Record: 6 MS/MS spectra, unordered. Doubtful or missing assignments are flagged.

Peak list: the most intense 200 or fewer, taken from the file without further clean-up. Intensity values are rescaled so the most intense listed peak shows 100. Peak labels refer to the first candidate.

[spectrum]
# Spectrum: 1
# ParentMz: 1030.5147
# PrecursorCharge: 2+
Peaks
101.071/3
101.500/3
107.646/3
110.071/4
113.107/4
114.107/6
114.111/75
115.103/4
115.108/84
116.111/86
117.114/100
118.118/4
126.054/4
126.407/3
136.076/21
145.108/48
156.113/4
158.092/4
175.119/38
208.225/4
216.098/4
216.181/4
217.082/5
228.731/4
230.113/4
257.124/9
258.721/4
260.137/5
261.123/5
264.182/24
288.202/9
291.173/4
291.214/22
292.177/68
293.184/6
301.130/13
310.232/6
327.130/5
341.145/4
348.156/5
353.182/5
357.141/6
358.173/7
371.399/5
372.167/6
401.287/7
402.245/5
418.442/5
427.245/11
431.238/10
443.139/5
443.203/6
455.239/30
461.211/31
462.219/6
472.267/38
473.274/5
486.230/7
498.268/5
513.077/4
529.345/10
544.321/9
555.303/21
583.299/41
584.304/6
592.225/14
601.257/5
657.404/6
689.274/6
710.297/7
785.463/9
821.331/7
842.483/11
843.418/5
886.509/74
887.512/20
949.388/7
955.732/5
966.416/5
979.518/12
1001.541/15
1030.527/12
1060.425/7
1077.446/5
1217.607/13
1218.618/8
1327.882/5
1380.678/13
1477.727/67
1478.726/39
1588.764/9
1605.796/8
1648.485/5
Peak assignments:
Q immonium: 101.071
reporter: 114.107
reporter: 114.111
reporter: 115.103
reporter: 115.108
reporter: 116.111
reporter: 117.114
reporter M+1: 118.118
Y immonium: 136.076
intact tag: 145.108
y1-NH3+: 158.092
y1+: 175.119
internal-SE: 217.082
internal-TQ: 230.113
internal-QQ: 257.124
internal-PY: 261.123
a1+: 264.182
y2+: 288.202
b1+: 292.177
internal-PYS: 348.156
internal-TQQ: 358.173
y3+: 401.287
a2+: 427.245
b2+: 455.239
internal-TQQQ: 486.230
internal-QQQI: 498.268
y4+: 529.345
a3+: 555.303
b3+: 583.299
b3+ M+1: 584.304
internal-PYSED: 592.225
y5+: 657.404
y6+: 785.463
b5+: 843.418
y7+: 886.509
y7+ M+1: 887.512
y8+: 1001.541
y10+: 1217.607
y10+ M+1: 1218.618
y11+: 1380.678
y12+: 1477.727
y12+ M+1: 1478.726
y13-NH3+: 1588.764
y13+: 1605.796
Best candidate: [iTRAQ4plex]-FYQPYSEDTQQQIIR
Posterior probability: 0.99
Alternative assignments: -
Chemical formula: C90[13C]3H138N23[15N]O29
Mass error: +0.8 ppm
Backbone bonds with an ion: 13 of 14
Source protein: AP-3 complex subunit sigma-1 (Ap3s1, Q9DCR2)

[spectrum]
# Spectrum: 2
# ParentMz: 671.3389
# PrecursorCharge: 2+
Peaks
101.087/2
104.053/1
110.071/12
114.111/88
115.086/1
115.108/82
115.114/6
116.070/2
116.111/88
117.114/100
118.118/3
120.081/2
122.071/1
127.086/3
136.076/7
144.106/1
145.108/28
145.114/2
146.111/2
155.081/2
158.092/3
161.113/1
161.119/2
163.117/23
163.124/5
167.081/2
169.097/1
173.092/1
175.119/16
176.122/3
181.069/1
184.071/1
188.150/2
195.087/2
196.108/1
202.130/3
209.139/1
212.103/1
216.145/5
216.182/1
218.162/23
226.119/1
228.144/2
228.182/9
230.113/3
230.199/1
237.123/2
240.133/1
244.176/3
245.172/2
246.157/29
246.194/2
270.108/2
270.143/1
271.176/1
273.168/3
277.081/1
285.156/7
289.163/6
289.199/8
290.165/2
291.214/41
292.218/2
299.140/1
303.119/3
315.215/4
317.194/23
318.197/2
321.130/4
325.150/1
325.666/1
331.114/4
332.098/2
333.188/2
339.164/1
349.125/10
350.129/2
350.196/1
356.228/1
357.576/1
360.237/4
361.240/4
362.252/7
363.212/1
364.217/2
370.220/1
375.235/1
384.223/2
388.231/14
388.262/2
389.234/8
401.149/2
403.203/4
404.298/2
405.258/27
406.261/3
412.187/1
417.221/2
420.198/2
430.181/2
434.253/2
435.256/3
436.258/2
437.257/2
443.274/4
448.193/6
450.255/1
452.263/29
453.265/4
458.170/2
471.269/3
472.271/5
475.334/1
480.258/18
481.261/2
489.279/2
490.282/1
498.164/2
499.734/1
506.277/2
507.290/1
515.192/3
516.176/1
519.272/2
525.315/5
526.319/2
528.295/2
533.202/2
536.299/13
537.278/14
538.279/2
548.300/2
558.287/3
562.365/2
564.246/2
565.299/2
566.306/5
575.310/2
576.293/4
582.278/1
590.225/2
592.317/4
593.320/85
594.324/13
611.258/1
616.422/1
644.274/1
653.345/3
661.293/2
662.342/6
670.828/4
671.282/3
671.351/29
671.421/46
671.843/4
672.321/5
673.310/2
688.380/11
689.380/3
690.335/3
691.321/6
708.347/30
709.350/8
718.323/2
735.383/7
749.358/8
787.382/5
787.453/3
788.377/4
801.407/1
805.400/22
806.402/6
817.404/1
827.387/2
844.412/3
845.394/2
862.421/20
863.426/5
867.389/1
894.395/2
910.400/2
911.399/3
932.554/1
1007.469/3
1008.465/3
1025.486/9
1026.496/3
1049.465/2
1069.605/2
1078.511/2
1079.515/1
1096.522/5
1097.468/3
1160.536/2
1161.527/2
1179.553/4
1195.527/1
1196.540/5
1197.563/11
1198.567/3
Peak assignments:
reporter: 114.111
reporter: 115.108
reporter: 115.114
reporter: 116.111
reporter: 117.114
reporter M+1: 118.118
F immonium: 120.081
intact tag: 145.108
intact tag M+1: 146.111
y1-NH3+: 158.092
y1+: 175.119
y1+ M+1: 176.122
a1+: 218.162
y2-H2O+: 228.144
b1+: 246.157
a2+: 289.199
b2+: 317.194
b2+ M+1: 318.197
y3+: 333.188
y9-H2O+: 1007.469
y9-H2O+ M+1: 1008.465
y9+: 1025.486
y9+ M+1: 1026.496
b9-H2O+: 1078.511
b9-H2O+ M+1: 1079.515
b9+: 1096.522
Best candidate: [iTRAQ4plex]-TAGITNFC[Carbamidomethyl]SAR
Posterior probability: 0.50
Alternative assignments: [iTRAQ4plex]-TAGITNC[Carbamidomethyl]FSAR, 0.10; another sequence or form, 0.40
These differ by one swap of neighbours.

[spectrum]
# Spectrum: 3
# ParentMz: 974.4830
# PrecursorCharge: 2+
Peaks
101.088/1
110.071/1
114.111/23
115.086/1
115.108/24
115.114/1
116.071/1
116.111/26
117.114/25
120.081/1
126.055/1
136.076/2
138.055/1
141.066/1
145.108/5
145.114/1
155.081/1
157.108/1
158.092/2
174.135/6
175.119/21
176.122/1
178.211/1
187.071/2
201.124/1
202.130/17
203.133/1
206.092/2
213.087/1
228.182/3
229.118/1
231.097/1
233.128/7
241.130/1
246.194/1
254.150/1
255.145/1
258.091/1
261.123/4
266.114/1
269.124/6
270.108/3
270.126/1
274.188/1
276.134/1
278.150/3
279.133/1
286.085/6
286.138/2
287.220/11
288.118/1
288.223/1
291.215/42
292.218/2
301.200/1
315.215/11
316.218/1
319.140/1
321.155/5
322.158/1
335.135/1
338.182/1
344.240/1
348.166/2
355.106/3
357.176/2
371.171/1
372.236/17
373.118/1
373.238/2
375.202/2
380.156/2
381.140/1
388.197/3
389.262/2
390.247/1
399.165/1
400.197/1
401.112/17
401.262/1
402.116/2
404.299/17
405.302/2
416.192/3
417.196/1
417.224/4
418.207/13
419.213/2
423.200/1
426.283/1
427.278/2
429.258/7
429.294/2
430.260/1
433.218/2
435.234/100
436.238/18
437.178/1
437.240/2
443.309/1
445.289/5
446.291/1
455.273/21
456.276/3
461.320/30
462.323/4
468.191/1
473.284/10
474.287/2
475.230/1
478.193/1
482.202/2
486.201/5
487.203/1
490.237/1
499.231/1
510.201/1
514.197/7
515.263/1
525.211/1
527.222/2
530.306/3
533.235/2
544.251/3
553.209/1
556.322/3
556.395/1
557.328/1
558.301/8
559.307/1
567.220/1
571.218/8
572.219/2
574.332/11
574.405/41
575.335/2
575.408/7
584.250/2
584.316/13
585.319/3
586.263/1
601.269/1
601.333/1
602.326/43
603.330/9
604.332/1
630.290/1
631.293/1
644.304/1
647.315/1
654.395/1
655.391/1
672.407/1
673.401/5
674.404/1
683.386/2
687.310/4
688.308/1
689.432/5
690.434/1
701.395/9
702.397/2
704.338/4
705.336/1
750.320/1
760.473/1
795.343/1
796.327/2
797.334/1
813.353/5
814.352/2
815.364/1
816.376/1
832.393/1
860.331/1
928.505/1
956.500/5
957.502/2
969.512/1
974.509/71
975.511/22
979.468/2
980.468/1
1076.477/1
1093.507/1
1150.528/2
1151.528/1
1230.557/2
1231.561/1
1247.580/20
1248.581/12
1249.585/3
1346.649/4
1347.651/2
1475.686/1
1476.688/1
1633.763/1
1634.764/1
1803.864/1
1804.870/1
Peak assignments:
reporter: 114.111
reporter: 115.108
reporter: 115.114
reporter: 116.111
reporter: 117.114
F immonium: 120.081
Y immonium: 136.076
intact tag: 145.108
internal-PG: 155.081
y1-H2O+: 157.108
y1-NH3+: 158.092
a1+: 174.135
y1+: 175.119
y1+ M+1: 176.122
internal-EV-CO: 201.124
b1+: 202.130
b1+ M+1: 203.133
internal-PD: 213.087
internal-EV: 229.118
internal-TE: 231.097
internal-PY-CO: 233.128
internal-VPG: 254.150
internal-PY: 261.123
internal-PGN: 269.124
internal-GPD: 270.108
internal-PGN M+1: 270.126
internal-FQ: 276.134
a2+: 287.220
internal-GTE: 288.118
a2+ M+1: 288.223
b2+: 315.215
b2+ M+1: 316.218
internal-GNF: 319.140
y2-NH3+: 321.155
y2-NH3+ M+1: 322.158
y2+: 338.182
a3+: 344.240
b3+: 372.236
b3+ M+1: 373.238
internal-PGNF: 416.192
internal-PGNF M+1: 417.196
y3-H2O+: 417.224
y3-NH3+: 418.207
y3-NH3+ M+1: 419.213
y3+: 435.234
y3+ M+1: 436.238
y3+ M+2: 437.240
a4+: 445.289
a4+ M+1: 446.291
b4-H2O+: 455.273
b4-H2O+ M+1: 456.276
b4+: 473.284
b4+ M+1: 474.287
y8++: 490.237
y4-NH3+: 533.235
internal-PGNFQ: 544.251
a5+: 574.332
a5+ M+1: 575.335
b5-H2O+: 584.316
b5-H2O+ M+1: 585.319
internal-PGNFQG: 601.269
b5+: 602.326
b5+ M+1: 603.330
b5+ M+2: 604.332
y5-NH3+: 630.290
y5-NH3+ M+1: 631.293
y5+: 647.315
a6+: 673.401
a6+ M+1: 674.404
b6-H2O+: 683.386
y6-NH3+: 687.310
y6-NH3+ M+1: 688.308
b6+: 701.395
b6+ M+1: 702.397
y6+: 704.338
y6+ M+1: 705.336
y7+: 832.393
b9+: 969.512
y8+: 979.468
y8+ M+1: 980.468
y9-NH3+: 1076.477
y9+: 1093.507
y10+: 1150.528
y10+ M+1: 1151.528
y11-NH3+: 1230.557
y11-NH3+ M+1: 1231.561
y11+: 1247.580
y11+ M+1: 1248.581
y11+ M+2: 1249.585
y12+: 1346.649
y12+ M+1: 1347.651
y13+: 1475.686
y13+ M+1: 1476.688
y15+: 1633.763
y15+ M+1: 1634.764
Best candidate: [iTRAQ4plex]-GLGTEVPGNFQGPDPYR
Posterior probability: 0.99
Alternative assignments: -
Chemical formula: C84[13C]3H130N23[15N]O27
Mass error: -4.8 ppm
Backbone bonds with an ion: 15 of 16
Source protein: Transmembrane protein 205 (Tmem205, Q91XE8)

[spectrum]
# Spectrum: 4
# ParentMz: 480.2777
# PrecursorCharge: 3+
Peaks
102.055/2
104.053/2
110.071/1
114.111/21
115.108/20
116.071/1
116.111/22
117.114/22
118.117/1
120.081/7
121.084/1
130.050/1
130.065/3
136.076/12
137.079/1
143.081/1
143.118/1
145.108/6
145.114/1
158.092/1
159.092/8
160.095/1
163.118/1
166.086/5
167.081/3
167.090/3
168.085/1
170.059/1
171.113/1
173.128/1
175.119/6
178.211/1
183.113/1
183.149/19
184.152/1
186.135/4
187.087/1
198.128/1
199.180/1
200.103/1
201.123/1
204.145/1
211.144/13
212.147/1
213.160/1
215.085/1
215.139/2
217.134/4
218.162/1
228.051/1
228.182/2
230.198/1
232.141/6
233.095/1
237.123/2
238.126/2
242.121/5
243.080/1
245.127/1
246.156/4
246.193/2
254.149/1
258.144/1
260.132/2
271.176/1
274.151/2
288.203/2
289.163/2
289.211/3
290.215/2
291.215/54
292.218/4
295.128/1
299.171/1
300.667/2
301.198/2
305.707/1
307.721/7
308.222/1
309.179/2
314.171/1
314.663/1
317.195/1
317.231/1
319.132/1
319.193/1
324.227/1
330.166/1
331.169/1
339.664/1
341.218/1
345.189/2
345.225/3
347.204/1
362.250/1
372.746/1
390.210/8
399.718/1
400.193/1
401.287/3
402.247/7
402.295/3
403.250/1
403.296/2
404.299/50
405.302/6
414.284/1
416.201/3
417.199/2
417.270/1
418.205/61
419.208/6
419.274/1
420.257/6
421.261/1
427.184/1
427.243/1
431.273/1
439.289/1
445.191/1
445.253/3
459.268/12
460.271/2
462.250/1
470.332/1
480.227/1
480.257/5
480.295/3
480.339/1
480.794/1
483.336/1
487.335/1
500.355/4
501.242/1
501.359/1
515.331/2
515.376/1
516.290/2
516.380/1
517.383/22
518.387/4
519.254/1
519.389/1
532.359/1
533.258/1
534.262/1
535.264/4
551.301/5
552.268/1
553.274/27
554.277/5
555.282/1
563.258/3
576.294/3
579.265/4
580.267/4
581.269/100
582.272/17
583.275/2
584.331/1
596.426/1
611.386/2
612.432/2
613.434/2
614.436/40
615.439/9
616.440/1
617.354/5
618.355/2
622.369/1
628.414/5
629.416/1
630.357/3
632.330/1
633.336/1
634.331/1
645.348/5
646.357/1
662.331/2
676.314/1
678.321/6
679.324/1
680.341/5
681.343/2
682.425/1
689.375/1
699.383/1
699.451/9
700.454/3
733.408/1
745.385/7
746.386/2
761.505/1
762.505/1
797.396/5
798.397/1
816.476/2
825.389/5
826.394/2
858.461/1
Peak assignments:
E immonium: 102.055
reporter: 114.111
reporter: 115.108
reporter: 116.111
reporter: 117.114
reporter M+1: 118.117
F immonium: 120.081
F immonium M+1: 121.084
Y immonium: 136.076
Y immonium M+1: 137.079
intact tag: 145.108
internal-PL-CO: 183.149
internal-PL-CO M+1: 184.152
a1+: 204.145
internal-PL: 211.144
internal-PL M+1: 212.147
internal-PF-CO: 217.134
b1+: 232.141
internal-PF: 245.127
b2+: 289.163
y1+: 291.215
y1+ M+1: 292.218
y4++: 307.721
y4++ M+1: 308.222
internal-PLI: 324.227
y5-NH3++: 372.746
a3+: 390.210
b3-H2O+: 400.193
y2+: 404.299
y2+ M+1: 405.302
b3+: 418.205
b3+ M+1: 419.208
y3-NH3+: 500.355
y3-NH3+ M+1: 501.359
y3+: 517.383
y3+ M+1: 518.387
y3+ M+2: 519.389
a4+: 553.274
a4+ M+1: 554.277
a4+ M+2: 555.282
b4-H2O+: 563.258
b4+: 581.269
b4+ M+1: 582.272
b4+ M+2: 583.275
y4-H2O+: 596.426
y4+: 614.436
y4+ M+1: 615.439
y4+ M+2: 616.440
b5+: 678.321
b5+ M+1: 679.324
y5+: 761.505
y5+ M+1: 762.505
a6+: 797.396
a6+ M+1: 798.397
b6+: 825.389
b6+ M+1: 826.394
Best candidate: [iTRAQ4plex]-SGEYPFPLIK[iTRAQ4plex]
Posterior probability: 0.99
Alternative assignments: -
Chemical formula: C64[13C]6H107N13[15N]2O17
Mass error: +0.1 ppm
Backbone bonds with an ion: 9 of 9
Source protein: Medium-chain specific acyl-CoA dehydrogenase, mitochondrial (Acadm, P45952)

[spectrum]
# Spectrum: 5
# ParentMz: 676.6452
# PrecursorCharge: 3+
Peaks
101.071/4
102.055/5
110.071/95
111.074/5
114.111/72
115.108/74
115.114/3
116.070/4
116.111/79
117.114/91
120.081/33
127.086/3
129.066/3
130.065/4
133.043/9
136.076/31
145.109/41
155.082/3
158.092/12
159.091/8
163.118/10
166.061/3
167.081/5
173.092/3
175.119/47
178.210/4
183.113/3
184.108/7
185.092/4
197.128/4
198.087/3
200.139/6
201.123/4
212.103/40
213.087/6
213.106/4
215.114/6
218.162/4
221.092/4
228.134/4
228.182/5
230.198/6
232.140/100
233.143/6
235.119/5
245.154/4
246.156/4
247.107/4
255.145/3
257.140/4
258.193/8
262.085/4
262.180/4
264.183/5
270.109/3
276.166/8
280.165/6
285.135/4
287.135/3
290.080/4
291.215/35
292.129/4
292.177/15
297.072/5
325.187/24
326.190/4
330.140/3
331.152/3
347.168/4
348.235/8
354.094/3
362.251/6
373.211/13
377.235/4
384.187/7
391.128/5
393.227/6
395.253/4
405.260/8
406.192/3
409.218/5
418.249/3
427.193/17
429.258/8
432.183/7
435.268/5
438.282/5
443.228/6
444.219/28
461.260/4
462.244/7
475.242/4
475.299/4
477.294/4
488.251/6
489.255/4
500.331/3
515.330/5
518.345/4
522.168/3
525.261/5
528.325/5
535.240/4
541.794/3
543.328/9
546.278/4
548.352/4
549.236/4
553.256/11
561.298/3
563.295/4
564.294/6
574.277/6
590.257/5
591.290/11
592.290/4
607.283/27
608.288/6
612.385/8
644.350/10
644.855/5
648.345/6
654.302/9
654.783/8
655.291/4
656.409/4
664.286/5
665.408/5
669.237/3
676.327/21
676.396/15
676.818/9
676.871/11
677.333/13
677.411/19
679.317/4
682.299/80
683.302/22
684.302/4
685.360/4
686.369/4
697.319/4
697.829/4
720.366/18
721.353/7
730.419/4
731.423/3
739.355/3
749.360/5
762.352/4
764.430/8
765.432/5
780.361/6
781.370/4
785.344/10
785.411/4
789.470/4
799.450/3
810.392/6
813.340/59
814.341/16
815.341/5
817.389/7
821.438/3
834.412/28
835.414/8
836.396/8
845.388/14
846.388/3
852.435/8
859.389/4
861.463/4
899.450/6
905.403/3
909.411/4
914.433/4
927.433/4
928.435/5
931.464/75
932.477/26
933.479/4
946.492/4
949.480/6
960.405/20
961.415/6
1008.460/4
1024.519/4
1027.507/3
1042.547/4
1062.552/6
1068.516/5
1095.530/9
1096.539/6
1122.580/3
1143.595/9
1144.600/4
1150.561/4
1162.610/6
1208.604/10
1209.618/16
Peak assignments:
E immonium: 102.055
H immonium: 110.071
H immonium M+1: 111.074
reporter: 114.111
reporter: 115.108
reporter: 115.114
reporter: 116.111
reporter: 117.114
F immonium: 120.081
C(cam) immonium: 133.043
Y immonium: 136.076
intact tag: 145.109
y1-NH3+: 158.092
y1+: 175.119
internal-PN-CO: 184.108
internal-PD-CO: 185.092
internal-NI-CO: 200.139
internal-PN: 212.103
internal-PD: 213.087
internal-PN M+1: 213.106
y2-NH3+: 215.114
internal-NI: 228.134
y2+: 232.140
y2+ M+1: 233.143
internal-HP: 235.119
internal-FH-CO: 257.140
internal-TC[Carbamidomethyl]: 262.085
a1+: 264.183
internal-PDG: 270.109
internal-FH: 285.135
internal-C[Carbamidomethyl]E: 290.080
b1+: 292.177
internal-PNI: 325.187
internal-PNI M+1: 326.190
y3-NH3+: 330.140
y3+: 347.168
internal-TC[Carbamidomethyl]E: 391.128
b2+: 393.227
y4-NH3+: 427.193
y4+: 444.219
internal-HPNI: 462.244
internal-PNIY: 488.251
internal-TC[Carbamidomethyl]EM: 522.168
a3+: 525.261
b3-H2O+: 535.240
b7++: 549.236
b3+: 553.256
y5-NH3+: 590.257
y5+: 607.283
y5+ M+1: 608.288
a4+: 654.302
b9++: 654.783
b4-H2O+: 664.286
b4+: 682.299
b4+ M+1: 683.302
b4+ M+2: 684.302
y6+: 720.366
a5+: 785.344
b5+: 813.340
b5+ M+1: 814.341
b5+ M+2: 815.341
y7-NH3+: 817.389
y7+: 834.412
y7+ M+1: 835.414
y8-NH3+: 914.433
y8+: 931.464
b6+: 960.405
b6+ M+1: 961.415
y9+: 1068.516
Best candidate: [iTRAQ4plex]-FTC[Carbamidomethyl]EMFHPNIYPDGR
Posterior probability: 0.99
Alternative assignments: -
Chemical formula: C88[13C]3H130N23[15N]O25S2
Mass error: -0.7 ppm
Backbone bonds with an ion: 14 of 14
Source protein: Ubiquitin-conjugating enzyme E2 G2 (Ube2g2, P60605)

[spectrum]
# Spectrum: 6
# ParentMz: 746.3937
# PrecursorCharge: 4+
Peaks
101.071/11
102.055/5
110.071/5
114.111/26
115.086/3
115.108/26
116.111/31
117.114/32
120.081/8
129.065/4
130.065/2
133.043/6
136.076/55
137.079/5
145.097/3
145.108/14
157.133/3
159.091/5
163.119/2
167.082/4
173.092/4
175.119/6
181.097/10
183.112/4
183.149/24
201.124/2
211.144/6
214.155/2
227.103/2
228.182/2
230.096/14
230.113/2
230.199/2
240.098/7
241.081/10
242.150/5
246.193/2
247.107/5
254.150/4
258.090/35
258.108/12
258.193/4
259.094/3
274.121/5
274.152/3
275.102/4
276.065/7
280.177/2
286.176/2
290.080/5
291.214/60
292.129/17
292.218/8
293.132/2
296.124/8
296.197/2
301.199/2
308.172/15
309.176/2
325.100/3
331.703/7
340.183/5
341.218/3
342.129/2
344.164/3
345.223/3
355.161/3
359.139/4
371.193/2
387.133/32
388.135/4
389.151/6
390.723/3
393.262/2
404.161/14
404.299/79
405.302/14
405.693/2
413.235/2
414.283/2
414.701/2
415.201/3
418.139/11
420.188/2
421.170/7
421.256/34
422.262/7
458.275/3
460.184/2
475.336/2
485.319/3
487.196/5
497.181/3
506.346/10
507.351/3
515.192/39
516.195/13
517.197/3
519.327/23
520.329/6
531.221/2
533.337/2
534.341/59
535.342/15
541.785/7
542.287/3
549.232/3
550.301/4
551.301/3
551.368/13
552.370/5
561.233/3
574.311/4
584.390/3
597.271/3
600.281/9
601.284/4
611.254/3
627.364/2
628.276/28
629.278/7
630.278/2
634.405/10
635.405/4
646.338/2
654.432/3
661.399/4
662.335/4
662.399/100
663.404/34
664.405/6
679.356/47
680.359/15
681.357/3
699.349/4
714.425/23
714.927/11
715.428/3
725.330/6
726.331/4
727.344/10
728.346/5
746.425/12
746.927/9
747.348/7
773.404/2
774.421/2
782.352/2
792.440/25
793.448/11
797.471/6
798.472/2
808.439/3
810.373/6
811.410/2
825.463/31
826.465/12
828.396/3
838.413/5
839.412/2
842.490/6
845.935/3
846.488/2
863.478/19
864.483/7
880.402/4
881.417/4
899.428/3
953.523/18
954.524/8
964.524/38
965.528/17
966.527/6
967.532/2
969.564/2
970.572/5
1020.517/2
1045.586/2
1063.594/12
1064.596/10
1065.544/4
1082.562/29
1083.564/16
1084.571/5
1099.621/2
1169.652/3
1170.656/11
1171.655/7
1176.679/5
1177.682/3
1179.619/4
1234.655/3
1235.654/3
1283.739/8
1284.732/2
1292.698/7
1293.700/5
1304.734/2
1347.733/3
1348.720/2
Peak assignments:
Q immonium: 101.071
E immonium: 102.055
reporter: 114.111
reporter: 115.108
reporter: 116.111
reporter: 117.114
C(cam) immonium: 133.043
Y immonium: 136.076
Y immonium M+1: 137.079
internal-TA-CO: 145.097
intact tag: 145.108
internal-TA: 173.092
internal-VT-H2O: 183.112
internal-PI-CO: 183.149
internal-VT: 201.124
internal-PI: 211.144
internal-LQ-CO: 214.155
internal-EP: 227.103
internal-PC[Carbamidomethyl]-CO: 230.096
internal-QE-CO: 230.113
internal-QE-H2O: 240.098
internal-LQ: 242.150
internal-PC[Carbamidomethyl]: 258.090
internal-QE: 258.108
internal-PC[Carbamidomethyl] M+1: 259.094
internal-LC[Carbamidomethyl]: 274.121
internal-C[Carbamidomethyl]D: 276.065
a1+: 280.177
internal-TAL: 286.176
internal-C[Carbamidomethyl]E: 290.080
y1+: 291.214
internal-QY: 292.129
y1+ M+1: 292.218
internal-QY M+1: 293.132
b1+: 308.172
b1+ M+1: 309.176
y4++: 340.183
internal-QLV: 341.218
internal-QEP: 355.161
internal-EQL: 371.193
internal-PC[Carbamidomethyl]E: 387.133
internal-PC[Carbamidomethyl]E M+1: 388.135
internal-LC[Carbamidomethyl]D: 389.151
a2+: 393.262
y2+: 404.299
y2+ M+1: 405.302
internal-C[Carbamidomethyl]EQ: 418.139
internal-QYQ: 420.188
internal-YQE: 421.170
b2+: 421.256
b2+ M+1: 422.262
internal-ALC[Carbamidomethyl]D: 460.184
a3+: 506.346
a3+ M+1: 507.351
internal-PC[Carbamidomethyl]EQ: 515.192
internal-PC[Carbamidomethyl]EQ M+1: 516.195
internal-PC[Carbamidomethyl]EQ M+2: 517.197
y3+: 519.327
y3+ M+1: 520.329
internal-C[Carbamidomethyl]EQL: 531.221
b3+: 534.341
b3+ M+1: 535.342
internal-QYQE: 549.232
internal-PIPC[Carbamidomethyl]E: 597.271
internal-PC[Carbamidomethyl]EQL: 628.276
internal-PC[Carbamidomethyl]EQL M+1: 629.278
internal-PC[Carbamidomethyl]EQL M+2: 630.278
a4+: 634.405
a4+ M+1: 635.405
y4-NH3+: 662.335
b4+: 662.399
b4+ M+1: 663.404
b4+ M+2: 664.405
y4+: 679.356
y4+ M+1: 680.359
y4+ M+2: 681.357
internal-PIPC[Carbamidomethyl]EQ: 725.330
internal-PIPC[Carbamidomethyl]EQ M+1: 726.331
internal-PC[Carbamidomethyl]EQLV: 727.344
internal-PC[Carbamidomethyl]EQLV M+1: 728.346
y5+: 792.440
y5+ M+1: 793.448
a5+: 797.471
a5+ M+1: 798.472
b5-NH3+: 808.439
b5+: 825.463
b5+ M+1: 826.465
y13++: 845.935
y6+: 863.478
y6+ M+1: 864.483
b6+: 953.523
b6+ M+1: 954.524
y7+: 964.524
y7+ M+1: 965.528
y7+ M+2: 966.527
y7+ M+3: 967.532
y8-H2O+: 1045.586
y8+: 1063.594
y8+ M+1: 1064.596
b7-NH3+: 1065.544
b7+: 1082.562
b7+ M+1: 1083.564
b7+ M+2: 1084.571
y9+: 1176.679
y9+ M+1: 1177.682
b8+: 1179.619
b9+: 1292.698
b9+ M+1: 1293.700
y10+: 1304.734
Best candidate: [iTRAQ4plex]-YLLQYQEPIPC[Carbamidomethyl]EQLVTALC[Carbamidomethyl]DIK[iTRAQ4plex]
Posterior probability: 0.99
Alternative assignments: -
Chemical formula: C129[13C]6H216N30[15N]2O39S2
Mass error: -1.0 ppm
Backbone bonds with an ion: 19 of 21
Source protein: Proteasome subunit alpha type-4 (Psma4, Q9R1P0)

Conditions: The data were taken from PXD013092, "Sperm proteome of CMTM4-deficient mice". This one is from Mus musculus. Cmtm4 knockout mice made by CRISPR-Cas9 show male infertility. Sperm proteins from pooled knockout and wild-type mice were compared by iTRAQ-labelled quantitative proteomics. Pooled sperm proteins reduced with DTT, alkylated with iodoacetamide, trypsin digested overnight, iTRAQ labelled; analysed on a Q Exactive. Sample conditions: material: sperm; itraq mix: Cmtm4 knockout and wild type. Proteins were subjected to digestion with trypsin. Spectra were acquired on Q Exactive.